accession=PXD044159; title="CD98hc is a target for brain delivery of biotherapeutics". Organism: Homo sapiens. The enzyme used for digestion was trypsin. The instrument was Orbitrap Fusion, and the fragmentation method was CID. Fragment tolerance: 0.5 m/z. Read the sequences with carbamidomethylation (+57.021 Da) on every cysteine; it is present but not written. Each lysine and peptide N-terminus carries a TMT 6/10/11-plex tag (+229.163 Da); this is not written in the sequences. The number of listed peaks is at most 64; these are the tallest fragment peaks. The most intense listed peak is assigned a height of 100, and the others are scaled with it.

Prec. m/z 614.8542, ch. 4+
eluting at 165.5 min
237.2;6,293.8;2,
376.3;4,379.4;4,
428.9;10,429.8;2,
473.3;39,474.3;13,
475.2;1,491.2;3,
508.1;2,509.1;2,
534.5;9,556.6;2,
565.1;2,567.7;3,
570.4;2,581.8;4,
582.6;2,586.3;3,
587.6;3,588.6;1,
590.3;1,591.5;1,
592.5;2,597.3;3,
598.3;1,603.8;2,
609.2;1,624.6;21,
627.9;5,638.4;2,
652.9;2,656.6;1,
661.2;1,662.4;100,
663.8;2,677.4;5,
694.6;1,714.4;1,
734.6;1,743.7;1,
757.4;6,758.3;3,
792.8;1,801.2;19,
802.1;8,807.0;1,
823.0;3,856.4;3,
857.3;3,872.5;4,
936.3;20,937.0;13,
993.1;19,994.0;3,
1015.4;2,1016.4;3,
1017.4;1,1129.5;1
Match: VPEMAVPDVHLPEVQLPK [99%]
Modifications: only the fixed ones
Elemental formula: C107[13C]8H188N24[15N]2O30S
Theoretical neutral mass: 2455.3914 Da
Mass error: -1.5 ppm
Matched intensity: 35%
Bonds covered: 5 of 17
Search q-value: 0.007
Protein: Periaxin (PRX, Q9BXM0)
Protein's organism: Homo sapiens
Stretches of unproven order: V1-A5, P7-Q15
Fragment matches:
mz,ion
237.2,y2++
376.3,y1
428.9,b6++
473.3,y2
474.3,y2 isotope
534.5,y12+++
586.3,y3
757.4,b5
758.3,b5 isotope
801.2,y12++
856.4,b6
936.3,b15++